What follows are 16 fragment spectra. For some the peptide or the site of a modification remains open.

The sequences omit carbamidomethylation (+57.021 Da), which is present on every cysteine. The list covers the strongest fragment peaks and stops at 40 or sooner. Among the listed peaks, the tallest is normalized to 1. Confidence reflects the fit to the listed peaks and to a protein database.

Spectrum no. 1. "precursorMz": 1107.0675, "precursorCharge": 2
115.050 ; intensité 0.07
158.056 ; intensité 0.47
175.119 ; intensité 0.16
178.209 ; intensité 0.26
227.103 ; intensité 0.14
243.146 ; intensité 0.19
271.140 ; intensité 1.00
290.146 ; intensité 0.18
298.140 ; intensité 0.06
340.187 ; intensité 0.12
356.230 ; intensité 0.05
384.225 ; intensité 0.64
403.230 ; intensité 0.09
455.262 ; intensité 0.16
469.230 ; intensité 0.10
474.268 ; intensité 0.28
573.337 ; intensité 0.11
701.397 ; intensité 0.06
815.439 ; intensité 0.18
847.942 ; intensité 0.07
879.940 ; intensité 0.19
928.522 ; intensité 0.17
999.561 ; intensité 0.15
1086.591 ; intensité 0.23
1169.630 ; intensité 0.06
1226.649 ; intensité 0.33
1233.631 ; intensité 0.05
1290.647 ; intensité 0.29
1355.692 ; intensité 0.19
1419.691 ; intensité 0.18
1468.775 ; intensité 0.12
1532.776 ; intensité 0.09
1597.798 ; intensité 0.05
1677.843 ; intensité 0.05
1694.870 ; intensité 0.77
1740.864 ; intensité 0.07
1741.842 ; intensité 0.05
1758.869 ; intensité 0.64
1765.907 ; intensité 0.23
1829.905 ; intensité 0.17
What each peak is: 1694.870 y16-CH4SO; 1758.869 y16; 1226.649 y12-CH4SO; 1290.647 y12; 474.268 y4; 1765.907 y17-CH4SO; 1086.591 y10; 879.940 y16²⁺; 1355.692 y13-CH4SO; 290.146 y2; 1419.691 y13; 815.439 y7; 1829.905 y17; 928.522 y8; 175.119 y1; 455.262 internal LNQV; 999.561 y9; 227.103 internal PE; 340.187 internal PEL; 1468.775 y14-CH4SO; 573.337 y5; 469.230 internal PELE; 403.230 y3; 1532.776 y14; 1740.864 y16-H2O; 847.942 y16-CH4SO²⁺; 1169.630 y11-CH4SO; 701.397 y6; 298.140 internal APE; 1233.631 y11; 1741.842 y16-NH3
Best hit: [Acetyl]-N[Deamidated]IIAPELEGM[Oxidation]SALNQVAIDR - 90%

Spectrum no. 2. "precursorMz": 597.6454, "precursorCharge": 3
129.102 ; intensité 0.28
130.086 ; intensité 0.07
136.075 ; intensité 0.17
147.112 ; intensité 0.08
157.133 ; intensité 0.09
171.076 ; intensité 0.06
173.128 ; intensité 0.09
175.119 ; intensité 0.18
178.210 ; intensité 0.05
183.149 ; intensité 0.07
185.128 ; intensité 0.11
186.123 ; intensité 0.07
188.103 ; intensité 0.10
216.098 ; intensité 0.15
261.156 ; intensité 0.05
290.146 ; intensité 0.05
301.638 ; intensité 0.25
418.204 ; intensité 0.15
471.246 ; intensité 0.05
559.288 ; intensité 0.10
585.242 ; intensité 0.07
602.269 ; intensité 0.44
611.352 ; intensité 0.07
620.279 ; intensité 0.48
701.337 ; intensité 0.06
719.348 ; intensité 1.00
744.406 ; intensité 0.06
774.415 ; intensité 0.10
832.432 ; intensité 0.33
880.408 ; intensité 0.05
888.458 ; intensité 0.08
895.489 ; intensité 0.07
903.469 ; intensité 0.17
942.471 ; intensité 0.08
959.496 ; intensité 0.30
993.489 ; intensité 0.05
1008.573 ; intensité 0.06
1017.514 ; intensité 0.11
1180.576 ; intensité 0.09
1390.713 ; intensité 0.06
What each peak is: 719.348 y5; 620.279 y4; 602.269 y4-H2O; 832.432 y6; 959.496 b9; 301.638 y4-H2O²⁺; 175.119 y1; 903.469 y7; 136.075 Y immonium; 418.204 y3; 216.098 b2; 1017.514 y8; 185.128 internal AI; 559.288 internal PIYNA; 188.103 a2; 774.415 b7; 157.133 internal AI-CO; 1180.576 y9; 942.471 b9-NH3; 888.458 b8; 611.352 b6; 186.123 internal GK; 1390.713 y11; 701.337 y5-H2O; 471.246 b9-H2O²⁺; 290.146 y2
Best hit: NTGKPIYNAIVW[Oxidation]QDR - 99%

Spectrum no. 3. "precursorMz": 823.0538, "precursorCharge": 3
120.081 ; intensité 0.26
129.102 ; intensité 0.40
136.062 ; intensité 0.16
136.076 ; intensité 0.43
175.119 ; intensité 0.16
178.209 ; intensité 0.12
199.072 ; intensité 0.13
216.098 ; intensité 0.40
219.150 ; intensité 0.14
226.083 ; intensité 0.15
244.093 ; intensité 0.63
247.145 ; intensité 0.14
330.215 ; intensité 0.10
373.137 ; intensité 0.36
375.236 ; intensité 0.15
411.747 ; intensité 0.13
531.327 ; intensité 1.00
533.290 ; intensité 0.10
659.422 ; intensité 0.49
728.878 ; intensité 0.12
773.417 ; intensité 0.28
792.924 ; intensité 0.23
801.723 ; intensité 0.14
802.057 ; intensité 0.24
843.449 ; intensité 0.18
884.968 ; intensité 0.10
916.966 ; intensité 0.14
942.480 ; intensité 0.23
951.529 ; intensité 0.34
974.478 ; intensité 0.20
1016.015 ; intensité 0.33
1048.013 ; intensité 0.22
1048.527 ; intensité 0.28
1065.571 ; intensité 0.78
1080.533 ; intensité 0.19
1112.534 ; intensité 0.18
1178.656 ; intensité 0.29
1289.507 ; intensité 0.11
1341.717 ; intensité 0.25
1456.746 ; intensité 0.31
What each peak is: 531.327 y5; 1065.571 y9; 244.093 b2; 659.422 y6; 136.076 Y immonium; 216.098 a2; 373.137 b3; 951.529 y8; 1016.015 y17-CH4SO²⁺; 1456.746 y12; 1178.656 y10; 1048.527 y17²⁺ iso1; 120.081 F immonium; 1341.717 y11; 802.057 p-CH4SO³⁺ iso1; 792.924 y13²⁺; 942.480 y16-CH4SO²⁺; 1048.013 y17²⁺; 974.478 y16²⁺; 1080.533 y18-CH4SO²⁺; 1112.534 y18²⁺; 843.449 y14²⁺; 175.119 y1; 375.236 y3; 226.083 b2-H2O; 801.723 p-CH4SO³⁺; 916.966 y15²⁺; 411.747 y7²⁺; 728.878 y12²⁺; 1289.507 b10; 330.215 y6²⁺; 533.290 y9²⁺; 884.968 y15-CH4SO²⁺
Best hit: NEEFDM[Oxidation]TKDYINEYKGVLSR - 99%

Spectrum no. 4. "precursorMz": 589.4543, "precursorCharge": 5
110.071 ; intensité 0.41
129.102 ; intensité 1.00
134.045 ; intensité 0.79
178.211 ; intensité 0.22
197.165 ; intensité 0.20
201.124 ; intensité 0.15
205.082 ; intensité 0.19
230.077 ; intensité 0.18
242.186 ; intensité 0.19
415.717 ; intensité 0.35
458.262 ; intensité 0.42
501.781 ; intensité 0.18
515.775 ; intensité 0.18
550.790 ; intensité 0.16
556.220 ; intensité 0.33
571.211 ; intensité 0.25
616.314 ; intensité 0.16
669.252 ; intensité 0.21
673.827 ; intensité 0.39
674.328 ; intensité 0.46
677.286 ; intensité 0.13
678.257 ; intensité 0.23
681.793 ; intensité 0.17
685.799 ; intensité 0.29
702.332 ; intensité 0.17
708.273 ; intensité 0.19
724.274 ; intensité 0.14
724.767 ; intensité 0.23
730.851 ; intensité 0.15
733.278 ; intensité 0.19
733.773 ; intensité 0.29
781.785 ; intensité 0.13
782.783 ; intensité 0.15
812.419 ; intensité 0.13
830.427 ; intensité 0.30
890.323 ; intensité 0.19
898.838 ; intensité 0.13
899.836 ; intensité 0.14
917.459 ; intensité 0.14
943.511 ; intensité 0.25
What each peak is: 134.045 y1; 674.328 b12²⁺ iso1; 110.071 H immonium; 673.827 b12²⁺; 415.717 b7²⁺; 556.220 y9²⁺; 830.427 b7; 733.773 y12-NH3²⁺; 571.211 y5; 943.511 b8; 678.257 y11²⁺; 669.252 y11-H2O²⁺; 242.186 b2; 733.278 y12-H2O²⁺; 708.273 y6; 205.082 y2; 515.775 b9²⁺; 230.077 internal ND; 616.314 b11²⁺; 201.124 internal IS; 730.851 b13²⁺; 812.419 b7-H2O
Best hit: KLTEKDDISSNDNQEDHHEHHNN[Deamidated]AD - 55% or KLTEKDDISSNDNQEDHHEHHN[Deamidated]NAD - 45%
Localization is not certain.

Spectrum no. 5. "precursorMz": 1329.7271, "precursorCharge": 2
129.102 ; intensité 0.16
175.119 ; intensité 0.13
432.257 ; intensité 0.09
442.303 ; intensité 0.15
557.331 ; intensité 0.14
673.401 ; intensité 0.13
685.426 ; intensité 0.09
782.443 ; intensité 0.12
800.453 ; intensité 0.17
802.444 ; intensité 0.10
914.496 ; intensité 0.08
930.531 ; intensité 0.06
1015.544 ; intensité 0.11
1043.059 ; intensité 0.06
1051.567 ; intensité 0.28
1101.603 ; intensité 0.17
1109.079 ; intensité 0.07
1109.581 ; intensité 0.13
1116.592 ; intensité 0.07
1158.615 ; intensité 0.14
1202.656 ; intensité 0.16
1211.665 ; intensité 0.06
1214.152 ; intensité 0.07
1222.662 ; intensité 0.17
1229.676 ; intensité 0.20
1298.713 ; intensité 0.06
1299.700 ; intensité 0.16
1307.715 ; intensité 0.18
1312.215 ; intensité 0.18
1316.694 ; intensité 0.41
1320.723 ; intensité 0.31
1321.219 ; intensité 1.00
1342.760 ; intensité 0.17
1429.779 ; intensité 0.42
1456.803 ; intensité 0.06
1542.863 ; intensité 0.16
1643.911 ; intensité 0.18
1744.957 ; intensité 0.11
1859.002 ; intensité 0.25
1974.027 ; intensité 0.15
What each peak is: no assignments
Best hit: unassigned

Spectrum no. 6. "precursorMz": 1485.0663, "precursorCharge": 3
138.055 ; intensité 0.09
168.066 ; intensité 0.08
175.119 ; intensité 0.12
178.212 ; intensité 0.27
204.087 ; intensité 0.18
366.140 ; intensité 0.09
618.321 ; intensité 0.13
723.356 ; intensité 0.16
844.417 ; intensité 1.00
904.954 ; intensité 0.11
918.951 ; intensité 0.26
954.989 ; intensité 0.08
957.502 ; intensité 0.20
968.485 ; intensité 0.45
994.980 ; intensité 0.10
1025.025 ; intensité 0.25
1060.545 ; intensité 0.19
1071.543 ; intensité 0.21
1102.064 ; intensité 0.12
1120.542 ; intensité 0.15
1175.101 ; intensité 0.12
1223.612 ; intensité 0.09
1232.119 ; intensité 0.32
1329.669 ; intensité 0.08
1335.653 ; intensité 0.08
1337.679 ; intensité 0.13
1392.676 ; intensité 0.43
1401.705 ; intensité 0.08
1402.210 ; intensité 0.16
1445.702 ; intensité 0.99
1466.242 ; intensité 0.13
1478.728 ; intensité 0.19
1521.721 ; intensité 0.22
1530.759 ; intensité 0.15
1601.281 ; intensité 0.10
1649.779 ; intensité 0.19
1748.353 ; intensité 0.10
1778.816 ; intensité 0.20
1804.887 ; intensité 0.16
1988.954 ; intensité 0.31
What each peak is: no assignments
Best hit: not identified

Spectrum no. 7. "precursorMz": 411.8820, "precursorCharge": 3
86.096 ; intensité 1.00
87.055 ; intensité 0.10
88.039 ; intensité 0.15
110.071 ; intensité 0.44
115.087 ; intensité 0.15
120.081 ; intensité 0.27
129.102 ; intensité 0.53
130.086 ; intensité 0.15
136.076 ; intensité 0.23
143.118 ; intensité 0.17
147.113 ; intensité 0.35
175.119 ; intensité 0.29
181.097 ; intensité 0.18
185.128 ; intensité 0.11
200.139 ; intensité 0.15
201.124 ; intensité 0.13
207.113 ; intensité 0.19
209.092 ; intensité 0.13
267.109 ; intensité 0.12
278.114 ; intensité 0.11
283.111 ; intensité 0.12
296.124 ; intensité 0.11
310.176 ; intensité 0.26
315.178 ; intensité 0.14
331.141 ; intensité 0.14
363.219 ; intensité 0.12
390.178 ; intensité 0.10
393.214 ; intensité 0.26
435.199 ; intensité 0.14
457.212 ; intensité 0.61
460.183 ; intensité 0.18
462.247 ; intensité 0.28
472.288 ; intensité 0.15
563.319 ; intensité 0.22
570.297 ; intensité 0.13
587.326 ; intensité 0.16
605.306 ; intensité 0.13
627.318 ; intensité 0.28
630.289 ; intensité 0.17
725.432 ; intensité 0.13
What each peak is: 86.096 L/I immonium; 457.212 y3; 129.102 y1-H2O; 110.071 H immonium; 147.113 y1; 627.318 y5; 310.176 y2; 393.214 y3-CH4SO; 136.076 Y immonium; 563.319 y5-CH4SO; 130.086 y1-NH3; 200.139 a2; 570.297 y4; 267.109 internal HE; 87.055 a1
Best hit: NIHELGIM[Oxidation]YK - 99%

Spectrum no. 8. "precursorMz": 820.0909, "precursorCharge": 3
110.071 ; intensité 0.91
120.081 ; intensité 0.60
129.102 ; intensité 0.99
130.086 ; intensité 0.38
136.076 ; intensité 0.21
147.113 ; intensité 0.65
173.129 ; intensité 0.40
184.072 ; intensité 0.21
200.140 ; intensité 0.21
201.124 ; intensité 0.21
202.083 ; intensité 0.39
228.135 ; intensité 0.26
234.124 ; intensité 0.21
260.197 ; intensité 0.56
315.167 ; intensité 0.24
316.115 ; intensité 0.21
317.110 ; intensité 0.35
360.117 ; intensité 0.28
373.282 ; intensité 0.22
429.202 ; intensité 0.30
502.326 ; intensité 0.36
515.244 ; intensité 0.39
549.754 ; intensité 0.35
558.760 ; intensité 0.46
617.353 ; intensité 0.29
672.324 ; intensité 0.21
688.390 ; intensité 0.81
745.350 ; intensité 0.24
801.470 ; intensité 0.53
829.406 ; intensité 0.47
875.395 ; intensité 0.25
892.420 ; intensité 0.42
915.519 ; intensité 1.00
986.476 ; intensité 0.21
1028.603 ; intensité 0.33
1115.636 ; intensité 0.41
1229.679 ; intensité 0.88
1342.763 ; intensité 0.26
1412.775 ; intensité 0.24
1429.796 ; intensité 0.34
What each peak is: no assignments
Best hit: no peptide assigned

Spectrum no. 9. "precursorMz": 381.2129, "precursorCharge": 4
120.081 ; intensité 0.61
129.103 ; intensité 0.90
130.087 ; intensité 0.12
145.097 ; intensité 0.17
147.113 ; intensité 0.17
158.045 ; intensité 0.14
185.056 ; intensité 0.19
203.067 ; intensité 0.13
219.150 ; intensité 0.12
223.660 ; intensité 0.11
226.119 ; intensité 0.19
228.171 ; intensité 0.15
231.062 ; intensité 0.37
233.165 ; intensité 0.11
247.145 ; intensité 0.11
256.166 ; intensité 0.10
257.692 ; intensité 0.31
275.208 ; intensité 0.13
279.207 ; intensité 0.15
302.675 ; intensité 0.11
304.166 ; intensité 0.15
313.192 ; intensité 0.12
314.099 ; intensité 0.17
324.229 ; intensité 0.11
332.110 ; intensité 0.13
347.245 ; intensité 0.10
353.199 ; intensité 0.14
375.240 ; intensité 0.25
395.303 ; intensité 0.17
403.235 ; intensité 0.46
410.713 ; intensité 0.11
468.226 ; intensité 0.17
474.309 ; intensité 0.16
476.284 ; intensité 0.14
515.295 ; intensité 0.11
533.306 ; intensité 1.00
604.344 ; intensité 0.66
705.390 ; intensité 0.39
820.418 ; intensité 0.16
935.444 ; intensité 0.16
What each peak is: 533.306 y5; 129.103 y1-H2O; 604.344 y6; 120.081 F immonium; 705.390 y7; 231.062 internal N[Deamidated]D; 375.240 internal KVF; 314.099 internal N[Deamidated]DT-H2O; 147.113 y1; 468.226 y9²⁺; 935.444 y9; 474.309 b4; 820.418 y8; 228.171 b2; 353.199 y7²⁺; 476.284 y4; 275.208 y2; 203.067 internal N[Deamidated]D-CO; 332.110 internal N[Deamidated]DT; 130.087 y1-NH3; 219.150 internal VF-CO; 515.295 y5-H2O; 247.145 internal VF; 302.675 y6²⁺; 410.713 y8²⁺
Best hit: VKVFLN[Deamidated]DTAGSNKK - 99%

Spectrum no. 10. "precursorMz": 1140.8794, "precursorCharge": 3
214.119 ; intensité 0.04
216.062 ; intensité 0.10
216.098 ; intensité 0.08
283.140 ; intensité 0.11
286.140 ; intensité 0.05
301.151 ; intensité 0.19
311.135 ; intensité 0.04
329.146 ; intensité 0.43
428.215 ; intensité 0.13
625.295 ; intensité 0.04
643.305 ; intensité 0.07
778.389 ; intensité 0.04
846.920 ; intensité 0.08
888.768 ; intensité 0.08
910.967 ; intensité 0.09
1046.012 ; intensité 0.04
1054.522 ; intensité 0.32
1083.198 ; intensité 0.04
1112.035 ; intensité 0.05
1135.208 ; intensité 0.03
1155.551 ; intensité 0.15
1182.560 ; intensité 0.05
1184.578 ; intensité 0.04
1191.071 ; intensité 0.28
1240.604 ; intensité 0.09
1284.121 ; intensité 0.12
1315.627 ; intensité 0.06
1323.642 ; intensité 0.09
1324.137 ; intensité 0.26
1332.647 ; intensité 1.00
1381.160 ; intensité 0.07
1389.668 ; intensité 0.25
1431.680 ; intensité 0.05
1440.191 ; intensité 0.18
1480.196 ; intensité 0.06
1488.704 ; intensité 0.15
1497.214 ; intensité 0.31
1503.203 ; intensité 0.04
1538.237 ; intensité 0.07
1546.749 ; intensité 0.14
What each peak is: 1332.647 y24²⁺; 1054.522 y18²⁺; 1497.214 y27²⁺; 1191.071 y21²⁺; 1324.137 y24-NH3²⁺; 1389.668 y25²⁺; 1440.191 y26²⁺; 1488.704 y27-NH3²⁺; 1155.551 y20²⁺; 1546.749 y28²⁺; 1284.121 y23²⁺; 910.967 y15²⁺; 1323.642 y11-NH3; 1240.604 y22²⁺; 846.920 y14²⁺; 216.098 internal NT; 1381.160 y25-NH3²⁺; 1538.237 y28-NH3²⁺; 1182.560 b22²⁺; 1431.680 y26-NH3²⁺; 1112.035 y19²⁺; 778.389 y13²⁺; 1046.012 y18-NH3²⁺; 214.119 internal VN; 1184.578 y10
Best hit: [Acetyl]-DGIVNTNPSVASDASEKHTNRQPQQVNNNSR as its M+1 isotope - 95%

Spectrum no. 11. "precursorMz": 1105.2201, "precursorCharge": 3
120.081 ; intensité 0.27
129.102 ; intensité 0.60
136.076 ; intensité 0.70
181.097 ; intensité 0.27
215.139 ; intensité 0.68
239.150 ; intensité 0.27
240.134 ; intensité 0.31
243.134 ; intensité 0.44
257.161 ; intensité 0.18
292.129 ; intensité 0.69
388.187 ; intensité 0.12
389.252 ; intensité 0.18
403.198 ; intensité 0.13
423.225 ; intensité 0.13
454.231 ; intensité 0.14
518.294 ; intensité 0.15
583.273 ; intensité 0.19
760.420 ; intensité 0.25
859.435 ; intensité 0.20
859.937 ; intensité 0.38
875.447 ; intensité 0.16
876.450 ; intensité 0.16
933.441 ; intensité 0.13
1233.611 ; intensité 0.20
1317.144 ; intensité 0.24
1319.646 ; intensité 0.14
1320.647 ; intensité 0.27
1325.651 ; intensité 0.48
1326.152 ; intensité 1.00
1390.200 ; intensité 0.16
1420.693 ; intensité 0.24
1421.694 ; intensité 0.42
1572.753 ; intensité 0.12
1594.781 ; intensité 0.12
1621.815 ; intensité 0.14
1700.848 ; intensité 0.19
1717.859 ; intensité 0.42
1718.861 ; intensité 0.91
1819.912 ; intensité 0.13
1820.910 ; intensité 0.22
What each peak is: no assignments
Best hit: unknown

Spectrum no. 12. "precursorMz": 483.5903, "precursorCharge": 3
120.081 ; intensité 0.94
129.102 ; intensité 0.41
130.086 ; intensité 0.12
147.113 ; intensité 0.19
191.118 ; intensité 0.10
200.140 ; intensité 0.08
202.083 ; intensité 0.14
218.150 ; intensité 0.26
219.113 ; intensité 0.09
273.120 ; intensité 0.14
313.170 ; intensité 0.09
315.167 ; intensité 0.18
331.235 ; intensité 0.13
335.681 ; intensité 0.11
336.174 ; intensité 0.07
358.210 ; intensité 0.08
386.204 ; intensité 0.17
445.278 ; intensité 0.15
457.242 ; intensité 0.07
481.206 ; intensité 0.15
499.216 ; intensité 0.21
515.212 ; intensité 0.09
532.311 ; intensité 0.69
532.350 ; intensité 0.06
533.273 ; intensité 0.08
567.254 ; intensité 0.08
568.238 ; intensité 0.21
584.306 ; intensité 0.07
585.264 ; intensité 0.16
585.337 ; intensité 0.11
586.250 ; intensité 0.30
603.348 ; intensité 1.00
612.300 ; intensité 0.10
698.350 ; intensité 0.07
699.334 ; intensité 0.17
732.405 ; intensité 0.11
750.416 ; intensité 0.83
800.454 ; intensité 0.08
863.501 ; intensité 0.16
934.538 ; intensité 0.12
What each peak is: no assignments
Best hit: unassigned

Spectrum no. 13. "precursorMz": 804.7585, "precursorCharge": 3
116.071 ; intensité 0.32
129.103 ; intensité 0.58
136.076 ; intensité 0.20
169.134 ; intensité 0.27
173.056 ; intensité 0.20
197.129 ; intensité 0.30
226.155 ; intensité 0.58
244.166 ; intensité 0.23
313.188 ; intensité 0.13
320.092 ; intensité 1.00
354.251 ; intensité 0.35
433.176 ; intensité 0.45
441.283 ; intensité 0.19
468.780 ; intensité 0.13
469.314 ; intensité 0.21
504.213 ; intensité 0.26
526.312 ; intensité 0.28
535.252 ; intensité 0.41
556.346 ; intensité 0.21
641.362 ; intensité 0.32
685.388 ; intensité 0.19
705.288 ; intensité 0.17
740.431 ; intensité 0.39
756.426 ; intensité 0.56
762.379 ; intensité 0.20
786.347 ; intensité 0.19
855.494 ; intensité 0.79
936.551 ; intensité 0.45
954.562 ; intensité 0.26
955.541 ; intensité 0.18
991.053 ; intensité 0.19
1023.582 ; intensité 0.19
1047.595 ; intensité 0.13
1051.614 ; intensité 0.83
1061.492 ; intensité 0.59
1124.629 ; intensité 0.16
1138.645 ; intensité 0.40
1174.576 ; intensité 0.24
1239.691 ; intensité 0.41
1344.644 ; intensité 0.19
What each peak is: 1051.614 y10; 855.494 y8; 226.155 y2-H2O; 756.426 y7; 936.551 y9-H2O; 1239.691 y12; 1138.645 y11; 354.251 y3-H2O; 116.071 y1; 197.129 internal PV; 526.312 y10²⁺; 169.134 internal PV-CO; 954.562 y9; 244.166 y2; 556.346 y5; 469.314 y4; 991.053 y19²⁺; 441.283 internal SPKK; 1344.644 b12-NH3; 685.388 y6; 955.541 y18²⁺; 468.780 y9-H2O²⁺; 313.188 internal SPK; 1047.595 y20²⁺
Best hit: [Acetyl]-EM[Oxidation]LANSVKELTSPVVAESPKKP - 99%

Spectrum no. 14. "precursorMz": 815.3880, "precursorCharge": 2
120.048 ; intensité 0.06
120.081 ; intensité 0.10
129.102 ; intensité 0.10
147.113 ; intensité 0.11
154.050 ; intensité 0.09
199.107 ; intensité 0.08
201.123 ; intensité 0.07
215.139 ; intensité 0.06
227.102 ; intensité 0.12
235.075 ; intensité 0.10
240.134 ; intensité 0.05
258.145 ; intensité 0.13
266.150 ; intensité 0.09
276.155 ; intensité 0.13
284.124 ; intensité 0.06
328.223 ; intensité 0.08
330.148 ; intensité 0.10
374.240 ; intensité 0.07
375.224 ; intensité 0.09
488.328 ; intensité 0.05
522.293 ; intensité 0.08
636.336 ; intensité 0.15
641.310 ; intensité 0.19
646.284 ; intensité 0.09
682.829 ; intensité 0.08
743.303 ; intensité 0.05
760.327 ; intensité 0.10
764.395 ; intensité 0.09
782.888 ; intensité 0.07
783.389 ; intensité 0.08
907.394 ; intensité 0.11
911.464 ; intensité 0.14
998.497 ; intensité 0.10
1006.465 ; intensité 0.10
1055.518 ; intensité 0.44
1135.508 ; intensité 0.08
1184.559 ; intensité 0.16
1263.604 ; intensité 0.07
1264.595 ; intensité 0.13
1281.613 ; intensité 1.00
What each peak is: 1281.613 y11; 1055.518 y9; 641.310 y11²⁺; 1184.559 y10; 636.336 y5; 911.464 y7; 276.155 y2; 258.145 y2-H2O; 1264.595 y11-NH3; 227.102 internal PE; 147.113 y1; 998.497 y8; 129.102 y1-H2O; 120.081 F immonium; 235.075 internal SM[Oxidation]; 330.148 b3-H2O; 764.395 y6; 646.284 internal PEGSFQ; 375.224 y3; 199.107 internal PE-CO; 522.293 y4; 783.389 p-CH4SO²⁺ iso1; 782.888 p-CH4SO²⁺; 201.123 b2; 1263.604 y11-H2O; 284.124 internal PEG
Best hit: ISM[Oxidation]PEGSFQNFVEK as its M+1 isotope - 99%

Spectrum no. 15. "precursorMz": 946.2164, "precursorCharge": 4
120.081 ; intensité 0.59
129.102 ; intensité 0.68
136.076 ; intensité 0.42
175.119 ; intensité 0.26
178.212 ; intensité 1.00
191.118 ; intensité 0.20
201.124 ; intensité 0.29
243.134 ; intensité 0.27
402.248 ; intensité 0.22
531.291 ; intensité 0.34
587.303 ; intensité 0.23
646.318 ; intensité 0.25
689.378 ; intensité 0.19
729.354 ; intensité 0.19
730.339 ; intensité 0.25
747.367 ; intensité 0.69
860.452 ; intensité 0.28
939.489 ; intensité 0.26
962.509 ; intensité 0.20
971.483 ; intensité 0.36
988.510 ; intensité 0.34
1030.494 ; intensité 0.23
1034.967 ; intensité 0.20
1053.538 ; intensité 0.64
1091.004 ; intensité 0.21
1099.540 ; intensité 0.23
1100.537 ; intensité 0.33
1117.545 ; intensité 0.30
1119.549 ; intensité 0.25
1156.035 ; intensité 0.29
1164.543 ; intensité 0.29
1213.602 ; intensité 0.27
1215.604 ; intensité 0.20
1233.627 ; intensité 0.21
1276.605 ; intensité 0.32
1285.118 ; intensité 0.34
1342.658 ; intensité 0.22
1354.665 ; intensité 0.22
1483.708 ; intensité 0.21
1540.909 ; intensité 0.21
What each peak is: no assignments
Best hit: not identified

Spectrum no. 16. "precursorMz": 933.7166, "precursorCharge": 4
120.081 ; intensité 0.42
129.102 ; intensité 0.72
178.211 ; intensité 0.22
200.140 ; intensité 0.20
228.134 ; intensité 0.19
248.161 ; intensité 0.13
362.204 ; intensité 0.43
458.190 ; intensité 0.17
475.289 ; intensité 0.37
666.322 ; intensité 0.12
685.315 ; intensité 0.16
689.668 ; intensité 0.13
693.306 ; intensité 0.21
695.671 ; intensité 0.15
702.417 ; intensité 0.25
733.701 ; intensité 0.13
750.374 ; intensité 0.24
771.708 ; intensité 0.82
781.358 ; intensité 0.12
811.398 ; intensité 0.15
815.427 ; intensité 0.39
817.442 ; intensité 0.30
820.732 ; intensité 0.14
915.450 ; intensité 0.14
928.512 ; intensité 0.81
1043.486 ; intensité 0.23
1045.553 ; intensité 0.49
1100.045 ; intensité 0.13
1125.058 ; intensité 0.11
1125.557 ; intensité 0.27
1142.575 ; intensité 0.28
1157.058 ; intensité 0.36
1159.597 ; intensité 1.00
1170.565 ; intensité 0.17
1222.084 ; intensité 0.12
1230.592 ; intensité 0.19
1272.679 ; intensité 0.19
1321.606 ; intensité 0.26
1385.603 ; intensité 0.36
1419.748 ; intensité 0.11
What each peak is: no assignments
Best hit: unknown

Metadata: Source species: Borreliella burgdorferi. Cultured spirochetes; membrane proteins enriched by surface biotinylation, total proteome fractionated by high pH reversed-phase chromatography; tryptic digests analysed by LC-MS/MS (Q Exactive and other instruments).